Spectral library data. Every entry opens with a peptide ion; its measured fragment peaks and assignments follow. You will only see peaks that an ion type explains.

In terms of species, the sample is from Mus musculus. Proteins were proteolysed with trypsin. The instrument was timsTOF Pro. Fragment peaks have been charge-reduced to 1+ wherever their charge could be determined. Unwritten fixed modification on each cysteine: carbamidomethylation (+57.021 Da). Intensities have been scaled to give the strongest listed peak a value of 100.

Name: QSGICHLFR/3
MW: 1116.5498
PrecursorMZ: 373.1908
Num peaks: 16
251.15 9 internal HL
261.16 7 internal LF
286.67 8 y4^2+
298.10 12 internal CH
305.16 8 y2-NH3
322.18 21 y2
368.19 6 b4-H2O
411.18 16 internal ICH
418.24 16 y3-NH3
423.22 10 y6^2+
435.27 59 y3
495.25 6 y8^2+
528.22 6 b5-H2O
572.33 87 y4
732.36 100 y5
845.43 4 y6
Reliability: 0.99